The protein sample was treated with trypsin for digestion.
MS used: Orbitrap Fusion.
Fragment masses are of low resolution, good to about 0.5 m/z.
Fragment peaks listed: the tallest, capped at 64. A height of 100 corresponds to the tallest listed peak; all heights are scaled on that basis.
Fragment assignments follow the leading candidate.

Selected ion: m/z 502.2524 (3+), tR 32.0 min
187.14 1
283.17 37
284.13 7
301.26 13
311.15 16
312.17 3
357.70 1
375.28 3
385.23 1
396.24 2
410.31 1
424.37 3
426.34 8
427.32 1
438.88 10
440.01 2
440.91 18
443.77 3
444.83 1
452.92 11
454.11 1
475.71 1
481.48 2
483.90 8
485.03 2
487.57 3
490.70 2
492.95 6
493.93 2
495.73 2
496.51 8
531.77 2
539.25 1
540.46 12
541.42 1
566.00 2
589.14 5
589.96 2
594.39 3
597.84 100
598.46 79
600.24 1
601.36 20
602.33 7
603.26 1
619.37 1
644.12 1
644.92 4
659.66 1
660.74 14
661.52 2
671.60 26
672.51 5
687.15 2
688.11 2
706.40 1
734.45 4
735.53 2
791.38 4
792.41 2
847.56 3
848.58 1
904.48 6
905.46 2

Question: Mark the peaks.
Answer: 375.28 -> y3 +LSR, 601.36 -> y5 +PE, 301.26 -> y5++, 483.90 -> y8++ +DHL, 540.46 -> y9++ +L, 597.84 -> y10++ +D, 671.60 -> y11++ +F, 311.15 -> b2 +YF, 791.38 -> b6, 396.24 -> b6++, 904.48 -> b7 +L, 452.92 -> b7++, 443.77 -> b7-H2O++, 283.17 -> a2, 426.34 -> y7++ or b3, 496.51 -> parent-H2O+++, 602.33 -> y5 isotope, 792.41 -> b6 isotope, 905.46 -> b7 isotope

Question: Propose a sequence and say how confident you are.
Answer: {"YFDLDHLPELSR": "99%"}

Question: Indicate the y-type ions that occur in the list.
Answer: y3, y5, y8, y9, y10 and y11.

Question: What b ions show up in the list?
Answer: b2, b6 and b7.